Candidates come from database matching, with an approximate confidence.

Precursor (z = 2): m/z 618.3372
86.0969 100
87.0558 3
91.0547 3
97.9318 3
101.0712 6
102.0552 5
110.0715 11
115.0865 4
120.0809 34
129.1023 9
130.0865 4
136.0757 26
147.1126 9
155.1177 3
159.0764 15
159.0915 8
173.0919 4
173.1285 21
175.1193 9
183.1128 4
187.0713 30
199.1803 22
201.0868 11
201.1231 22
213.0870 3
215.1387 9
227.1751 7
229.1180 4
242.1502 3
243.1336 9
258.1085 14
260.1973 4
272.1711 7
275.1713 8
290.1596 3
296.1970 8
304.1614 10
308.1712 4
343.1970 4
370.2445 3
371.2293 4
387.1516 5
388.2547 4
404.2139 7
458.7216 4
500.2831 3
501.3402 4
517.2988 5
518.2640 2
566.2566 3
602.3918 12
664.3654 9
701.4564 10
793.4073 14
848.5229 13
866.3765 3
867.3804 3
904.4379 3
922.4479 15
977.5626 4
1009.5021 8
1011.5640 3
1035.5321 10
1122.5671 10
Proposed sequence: DAAEFVTIQLK as its M+1 isotope, 90%; else LIDDMVAFALK, 5%
More than one peptide fits the precursor and some of the fragments.
Chemical formula: C56H91N13O18
Calculated mass: 1233.6605 Da
Bond coverage: 9 of 10
Residues the ladder does not order: D1-A2
Labelled peaks, taking the likeliest candidate: 86.0969: Imm-L/I | 101.0712: Imm-Q | 102.0552: Imm-E | 120.0809: Imm-F | 129.1023: y1-18 | 130.0865: y1-17 | 147.1126: y1 | 159.0764: a2 | 173.0919: AE-28 internal | 173.1285: VT-28 internal | 183.1128: VT-18 internal | 187.0713: b2 | 201.0868: AE internal | 201.1231: VT internal | 215.1387: TI internal | 242.1502: IQ internal | 258.1085: b3 | 260.1973: y2 | 343.1970: TIQ internal | 370.2445: y3-18 | 371.2293: y3-17 | 387.1516: b4 | 388.2547: y3 | 501.3402: y4 | 602.3918: y5 | 701.4564: y6 | 848.5229: y7 | 977.5626: y8

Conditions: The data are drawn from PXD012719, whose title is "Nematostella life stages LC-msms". Organism of origin: Nematostella vectensis. The protease here was trypsin. Acquisition: HCD on Q Exactive.